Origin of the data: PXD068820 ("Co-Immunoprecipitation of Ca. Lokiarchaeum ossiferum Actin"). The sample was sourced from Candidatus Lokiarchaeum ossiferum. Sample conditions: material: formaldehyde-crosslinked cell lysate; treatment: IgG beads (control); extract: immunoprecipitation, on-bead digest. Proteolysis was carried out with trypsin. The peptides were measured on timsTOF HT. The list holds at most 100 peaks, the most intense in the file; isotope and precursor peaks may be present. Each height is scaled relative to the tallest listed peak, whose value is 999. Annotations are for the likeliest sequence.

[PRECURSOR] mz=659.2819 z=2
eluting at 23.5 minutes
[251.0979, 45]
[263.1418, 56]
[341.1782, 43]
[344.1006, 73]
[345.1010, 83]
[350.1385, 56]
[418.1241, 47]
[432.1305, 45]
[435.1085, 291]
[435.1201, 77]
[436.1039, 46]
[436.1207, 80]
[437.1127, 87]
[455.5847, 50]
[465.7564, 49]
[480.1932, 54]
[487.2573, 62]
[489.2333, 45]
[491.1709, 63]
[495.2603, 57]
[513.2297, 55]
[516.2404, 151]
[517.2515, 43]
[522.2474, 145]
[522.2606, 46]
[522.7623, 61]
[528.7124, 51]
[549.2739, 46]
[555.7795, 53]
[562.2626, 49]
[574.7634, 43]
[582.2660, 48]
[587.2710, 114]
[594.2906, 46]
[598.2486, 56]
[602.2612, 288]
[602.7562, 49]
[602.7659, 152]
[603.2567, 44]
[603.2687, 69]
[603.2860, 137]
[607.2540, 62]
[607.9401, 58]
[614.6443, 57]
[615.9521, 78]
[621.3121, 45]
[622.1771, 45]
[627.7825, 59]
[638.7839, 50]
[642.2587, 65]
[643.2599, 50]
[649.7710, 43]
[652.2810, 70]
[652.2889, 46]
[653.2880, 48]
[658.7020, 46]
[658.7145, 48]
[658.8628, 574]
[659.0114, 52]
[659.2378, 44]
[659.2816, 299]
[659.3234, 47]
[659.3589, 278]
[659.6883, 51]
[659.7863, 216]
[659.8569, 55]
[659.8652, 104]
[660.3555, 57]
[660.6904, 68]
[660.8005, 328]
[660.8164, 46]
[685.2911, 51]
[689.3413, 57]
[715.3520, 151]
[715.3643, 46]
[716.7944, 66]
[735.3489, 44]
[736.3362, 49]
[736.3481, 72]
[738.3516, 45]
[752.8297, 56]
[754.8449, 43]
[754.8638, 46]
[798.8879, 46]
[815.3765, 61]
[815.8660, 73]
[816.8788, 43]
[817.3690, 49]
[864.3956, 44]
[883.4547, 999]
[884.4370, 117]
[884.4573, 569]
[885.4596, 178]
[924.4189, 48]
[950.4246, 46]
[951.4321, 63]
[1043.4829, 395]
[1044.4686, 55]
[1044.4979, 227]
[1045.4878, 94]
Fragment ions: y5 at 487.2573, y7 +ID at 715.3643, y9 +PA at 883.4547, y10 +C[Carbamidomethyl] at 1043.4829, y10(2+) at 522.2474, y11(2+) +C[Carbamidomethyl] at 602.2612, b3 +NC[Carbamidomethyl]C[Carbamidomethyl] at 435.1085, y3-H2O at 341.1782, p(2+) at 659.2816, internal C[Carbamidomethyl]C[Carbamidomethyl]P at 418.1241, y11(2+) M+1 at 602.7659, y11(2+) M+2 at 603.2687, y9 M+1 at 884.4573, y9 M+2 at 885.4596
Interpretation: NC[Carbamidomethyl]C[Carbamidomethyl]PAIDAGPDK
Probability: 0.90
Calculated monoisotopic mass: 1316.5489 Da
Precursor error: +0.2 ppm
Intensity explained: 36%
Protein match: Methionine aminopeptidase 1, mitochondrial (NEF87_004617, A0ABY6HXT1)
Organism: Candidatus Lokiarchaeum
Neutral mass: 1316.549 Da